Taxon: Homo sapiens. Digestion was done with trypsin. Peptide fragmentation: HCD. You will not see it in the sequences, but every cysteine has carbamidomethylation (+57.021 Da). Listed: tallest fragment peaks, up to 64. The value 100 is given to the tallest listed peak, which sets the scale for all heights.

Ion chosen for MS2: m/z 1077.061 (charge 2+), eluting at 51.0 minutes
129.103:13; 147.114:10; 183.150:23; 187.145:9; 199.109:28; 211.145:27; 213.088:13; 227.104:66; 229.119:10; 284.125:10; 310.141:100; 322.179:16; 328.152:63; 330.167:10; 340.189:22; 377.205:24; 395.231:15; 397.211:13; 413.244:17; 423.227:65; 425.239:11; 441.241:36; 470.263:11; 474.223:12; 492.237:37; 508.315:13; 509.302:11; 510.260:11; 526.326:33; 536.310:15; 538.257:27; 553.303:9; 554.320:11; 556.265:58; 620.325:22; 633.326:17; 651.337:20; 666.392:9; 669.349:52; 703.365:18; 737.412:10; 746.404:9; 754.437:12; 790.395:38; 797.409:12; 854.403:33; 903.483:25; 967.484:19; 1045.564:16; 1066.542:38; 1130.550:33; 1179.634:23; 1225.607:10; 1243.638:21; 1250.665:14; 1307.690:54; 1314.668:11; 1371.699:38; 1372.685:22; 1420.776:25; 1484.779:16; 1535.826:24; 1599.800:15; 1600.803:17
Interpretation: LPETIDLGALYLSM[Oxidation]KDTEK - firm, 99%
Share of listed intensity explained: 74%
Protein match: Pleckstrin (PLEK, P08567)
Position in protein: 120-138
Order not fixed by the main ion series: L1-P2, S13-M14, T17-E18
Peak identities: 147.114 -> y1 | 377.205 -> y3 | 492.237 -> y4 | 620.325 -> y5 | 854.403 -> y7 | 967.484 -> y8 | 1130.550 -> y9 | 1243.638 -> y10 | 1314.668 -> y11 | 1371.699 -> y12 | 1484.779 -> y13 | 1599.800 -> y14 | 211.145 -> b2 | 340.189 -> b3 | 441.241 -> b4 | 554.320 -> b5 | 669.349 -> b6 | 129.103 -> y1-H2O | 474.223 -> y4-H2O | 703.365 -> y6-CH4SO | 790.395 -> y7-CH4SO | 903.483 -> y8-CH4SO | 1066.542 -> y9-CH4SO | 1179.634 -> y10-CH4SO | 1225.607 -> y10-H2O | 1250.665 -> y11-CH4SO | 1307.690 -> y12-CH4SO | 1420.776 -> y13-CH4SO | 322.179 -> b3-H2O | 423.227 -> b4-H2O | 536.310 -> b5-H2O | 651.337 -> b6-H2O | 183.150 -> a2 | 413.244 -> a4 | 526.326 -> a5 | 310.141 -> int. PET-H2O | 328.152 -> int. PET | 330.167 -> int. TID | 556.265 -> int. PETID | 1600.803 -> y14 13C